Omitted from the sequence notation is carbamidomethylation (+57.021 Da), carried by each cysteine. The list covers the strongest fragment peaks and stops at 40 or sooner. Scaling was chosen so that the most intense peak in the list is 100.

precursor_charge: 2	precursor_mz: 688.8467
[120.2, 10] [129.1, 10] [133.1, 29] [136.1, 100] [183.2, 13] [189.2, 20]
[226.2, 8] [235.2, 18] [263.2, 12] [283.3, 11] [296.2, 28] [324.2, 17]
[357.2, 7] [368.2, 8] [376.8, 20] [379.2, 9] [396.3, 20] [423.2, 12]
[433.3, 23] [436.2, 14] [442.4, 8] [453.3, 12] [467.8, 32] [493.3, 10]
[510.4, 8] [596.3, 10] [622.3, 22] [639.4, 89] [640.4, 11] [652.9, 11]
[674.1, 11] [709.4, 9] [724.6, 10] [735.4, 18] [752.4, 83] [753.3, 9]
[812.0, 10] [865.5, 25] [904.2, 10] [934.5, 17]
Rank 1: [Delta:H(2)C(2)]-QAGLGGEIICYVA [80%]
Annotated peaks:
m/z 189.2: y(2)
m/z 226.2: b(2)
m/z 283.3: b(3)
m/z 396.3: b(4)
m/z 453.3: b(5)
m/z 510.4: b(6)
m/z 639.4: b(7)
m/z 752.4: b(8)
m/z 865.5: b(9)
m/z 379.2: b(4)-NH3
m/z 436.2: b(5)-NH3
m/z 493.3: b(6)-NH3
m/z 622.3: b(7)-NH3
m/z 735.4: b(8)-NH3
m/z 368.2: a(4)
m/z 136.1: immonium Y
m/z 640.4: b(7) isotope
m/z 753.3: b(8) isotope

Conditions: Biological source: Salmonella phage SPN3US. Experimental condition: material: cells; medium: M9CA medium with glucose. The digestion used trypsin. Instrument | Orbitrap Fusion Lumos. Low-resolution MS/MS; allow 0.5 m/z on fragment masses.